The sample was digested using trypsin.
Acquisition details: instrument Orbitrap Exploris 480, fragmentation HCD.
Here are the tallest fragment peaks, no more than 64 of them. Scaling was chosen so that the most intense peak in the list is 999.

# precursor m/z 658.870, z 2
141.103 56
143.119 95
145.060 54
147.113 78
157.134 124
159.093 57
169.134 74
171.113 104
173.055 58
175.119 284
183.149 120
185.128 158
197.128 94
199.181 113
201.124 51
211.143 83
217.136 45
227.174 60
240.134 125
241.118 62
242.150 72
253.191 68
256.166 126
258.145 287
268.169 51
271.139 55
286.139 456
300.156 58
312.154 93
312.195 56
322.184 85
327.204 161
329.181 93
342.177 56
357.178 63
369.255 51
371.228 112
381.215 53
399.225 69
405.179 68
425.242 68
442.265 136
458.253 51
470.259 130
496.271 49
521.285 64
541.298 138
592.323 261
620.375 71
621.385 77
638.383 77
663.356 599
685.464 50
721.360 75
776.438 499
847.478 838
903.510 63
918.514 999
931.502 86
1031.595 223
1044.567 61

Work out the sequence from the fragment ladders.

At charge 2+, a precursor m/z of 658.870 gives a neutral mass of 1315.725 Da.

y fragments, read from the C-terminus, starting with one water and one proton (19.018):
y1 175.119: +156.101 = R
y2 322.184: +147.065 = F
y4 521.285: +199.101 = a gap (could be A + Q, in either order)
y5 592.323: +71.038 = A
y6 663.356: +71.033 = A
y7 776.438: +113.082 = L/I
y8 847.478: +71.040 = A
y9 918.514: +71.036 = A
y10 1031.595: +113.081 = L/I
From the last y ion to the whole peptide (MH+): 285.14 = a gap (could be E + R, or V + W, in either order)

b ladder, read from the N-terminal end, beginning with a proton (1.007):
b2 173.055: +172.048 = a gap (could be D + G, in either order)
b3 286.139: +113.084 = L/I
b4 399.225: +113.086 = L/I
b5 470.259: +71.034 = A
b6 541.298: +71.039 = A

Combined: (172.048 Da)LLAALAA(199.101 Da)FR. These steps give only the mass of each gap. Any L could be I.

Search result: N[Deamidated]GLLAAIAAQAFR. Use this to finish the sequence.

172.048: N[Deamidated]G, 172.048 by calculation
199.101: QA, 199.096 by calculation
Calculated mass 1315.725 Da; observed 1315.725 Da.

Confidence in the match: 98%
What each peak is: internal GL-CO 143.119 | a2 145.060 | internal LA-CO 157.134 | internal GL 171.113 | b2 173.055 | y1 175.119 | internal LA 185.128 | internal LL-CO 199.181 | internal LL 227.174 | internal LAA 256.166 | a3 258.145 | internal AAQ 271.139 | b3 286.139 | y2 322.184 | internal AAIA 327.204 | internal AAQA 342.177 | a4 371.228 | b4-H2O 381.215 | b4 399.225 | a5 442.265 | b5 470.259 | y4 521.285 | b6 541.298 | y5 592.323 | y6 663.356 | y7 776.438 | y8 847.478 | y9 918.514 | y10 1031.595